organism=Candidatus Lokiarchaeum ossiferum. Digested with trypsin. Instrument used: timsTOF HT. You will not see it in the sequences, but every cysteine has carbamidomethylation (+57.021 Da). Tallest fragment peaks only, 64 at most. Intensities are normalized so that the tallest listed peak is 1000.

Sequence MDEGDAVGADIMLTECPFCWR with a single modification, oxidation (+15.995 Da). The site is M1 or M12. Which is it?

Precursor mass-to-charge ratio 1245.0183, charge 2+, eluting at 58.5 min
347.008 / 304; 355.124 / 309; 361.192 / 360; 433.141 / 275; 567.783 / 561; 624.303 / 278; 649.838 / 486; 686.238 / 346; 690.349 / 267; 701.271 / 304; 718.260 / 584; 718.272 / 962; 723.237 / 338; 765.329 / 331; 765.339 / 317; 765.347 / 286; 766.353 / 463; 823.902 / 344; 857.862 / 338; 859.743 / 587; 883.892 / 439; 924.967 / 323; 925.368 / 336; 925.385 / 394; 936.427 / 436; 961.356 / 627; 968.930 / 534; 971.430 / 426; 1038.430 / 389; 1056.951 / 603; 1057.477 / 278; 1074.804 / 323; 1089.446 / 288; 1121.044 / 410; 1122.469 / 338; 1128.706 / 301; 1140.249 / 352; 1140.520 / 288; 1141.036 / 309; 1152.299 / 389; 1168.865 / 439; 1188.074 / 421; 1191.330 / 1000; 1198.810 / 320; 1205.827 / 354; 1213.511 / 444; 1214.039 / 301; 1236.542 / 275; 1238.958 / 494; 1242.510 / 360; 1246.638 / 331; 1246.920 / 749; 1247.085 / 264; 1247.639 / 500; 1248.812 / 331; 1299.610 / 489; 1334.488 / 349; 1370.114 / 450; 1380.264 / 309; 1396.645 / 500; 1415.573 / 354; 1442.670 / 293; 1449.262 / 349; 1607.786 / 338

M12 is the site: MDEGDAVGADIM[Oxidation]LTECPFCWR. For b7 at 718.272, b10 at 961.356 and y16 2+ at 971.430, M12 gives a match and placement on M1 gives none.

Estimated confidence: very high
Assignments: 361.192 [y2 +WR], 765.347 [y5 +PFC], 925.385 [y6 +C], 1415.573 [y10], 857.862 [y13 2+ +ADI], 971.430 [y16 2+ +AVG], 1057.477 [y18 2+ +GD], 433.141 [b4], 718.272 [b7 +DAV], 961.356 [b10 +GAD]